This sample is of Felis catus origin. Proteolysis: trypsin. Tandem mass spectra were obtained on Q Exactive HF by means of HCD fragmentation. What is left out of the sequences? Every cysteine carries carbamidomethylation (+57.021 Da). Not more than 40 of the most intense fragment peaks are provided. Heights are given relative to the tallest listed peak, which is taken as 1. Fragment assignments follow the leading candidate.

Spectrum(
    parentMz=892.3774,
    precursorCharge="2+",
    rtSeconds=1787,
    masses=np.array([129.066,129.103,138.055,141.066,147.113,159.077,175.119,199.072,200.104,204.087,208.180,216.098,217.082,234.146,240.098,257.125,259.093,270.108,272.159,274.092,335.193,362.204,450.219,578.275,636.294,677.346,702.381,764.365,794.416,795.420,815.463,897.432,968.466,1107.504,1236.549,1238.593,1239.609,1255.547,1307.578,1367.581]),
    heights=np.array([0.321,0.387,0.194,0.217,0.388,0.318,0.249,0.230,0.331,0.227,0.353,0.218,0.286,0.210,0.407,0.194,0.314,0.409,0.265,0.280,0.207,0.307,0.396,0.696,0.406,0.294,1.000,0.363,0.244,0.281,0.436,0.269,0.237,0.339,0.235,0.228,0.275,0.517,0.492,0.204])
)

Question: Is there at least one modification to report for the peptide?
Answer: No, none.

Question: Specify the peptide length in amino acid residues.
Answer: 15 amino acid residues.

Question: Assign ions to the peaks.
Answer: 147.113 is y1+, 234.146 is y2+, 335.193 is y3+, 450.219 is y4+, 636.294 is y5+, 764.365 is y6+, 1107.504 is y9+, 1236.549 is y10+, 1367.581 is y11+, 159.077 is b2+, 129.103 is y1-H2O+, 141.066 is b2-H2O+, 270.108 is b3-H2O+

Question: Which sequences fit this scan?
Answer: ASEEMESQQQWDTSK
Certainty: very strong, 99%

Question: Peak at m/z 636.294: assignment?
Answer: Assignment for m/z 636.294: y5+, i.e. the last 5 residues (WDTSK), charge 1+.

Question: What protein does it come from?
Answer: Spectrin beta chain (SPTBN1, A0ABI7VQT8), residues 2111 to 2125.

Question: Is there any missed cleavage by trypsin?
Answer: It has none.